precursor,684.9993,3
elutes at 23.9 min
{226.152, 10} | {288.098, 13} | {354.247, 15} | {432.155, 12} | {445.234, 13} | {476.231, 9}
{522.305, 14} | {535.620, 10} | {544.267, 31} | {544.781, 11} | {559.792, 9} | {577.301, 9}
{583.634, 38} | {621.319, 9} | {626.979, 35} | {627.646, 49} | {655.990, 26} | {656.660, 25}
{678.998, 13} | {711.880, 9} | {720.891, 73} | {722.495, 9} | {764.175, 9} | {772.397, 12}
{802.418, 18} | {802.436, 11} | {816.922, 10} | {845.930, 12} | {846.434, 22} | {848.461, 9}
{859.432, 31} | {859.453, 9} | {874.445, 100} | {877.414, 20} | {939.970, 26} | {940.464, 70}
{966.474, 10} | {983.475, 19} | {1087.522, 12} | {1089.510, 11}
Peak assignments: 522.305: y4, 772.397: y6 +SY, 859.432: y7 +S, 1087.522: y9 +PM, 544.267: y9^2+, 720.891: y12^2+ +PKK, 802.418: y13^2+ +Y, 845.930: y14^2+ +S, 874.445: y15^2+ +G, 939.970: y16^2+ +M, 626.979: y16^3+, 983.475: y17^2+ +S, 655.990: y17^3+, 966.474: b9, 711.880: y12-H2O^2+, 288.098: b3-H2O, 432.155: b5-H2O, 678.998: precursor-H2O^3+, 354.247: int. PKK, 846.434: y14^2+ 13C
Candidate: SSMGSYPKKPMSSYLRFS (99%)
Elemental formula: C91H141N23O27S2
Error: -2.3 ppm
Matched intensity: 59%
Bond coverage: 10 of 17
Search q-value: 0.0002
Protein: Transcription factor A, mitochondrial (Tfam, P40630)
Neutral mass: 2051.976 Da
Stretches of unproven order: P7-K9, P10-M11, S13-Y14, L15-S18

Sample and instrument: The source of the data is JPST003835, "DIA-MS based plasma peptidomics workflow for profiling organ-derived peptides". Sampled organism(s): Mus musculus. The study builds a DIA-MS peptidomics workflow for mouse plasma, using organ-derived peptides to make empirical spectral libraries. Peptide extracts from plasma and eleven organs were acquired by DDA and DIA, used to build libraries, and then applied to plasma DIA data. Experimental condition: material: cerebellum; extract: endogenous peptide extract. The spectra come from peptides that were not subjected to protease digestion. Spectra were acquired on timsTOF HT.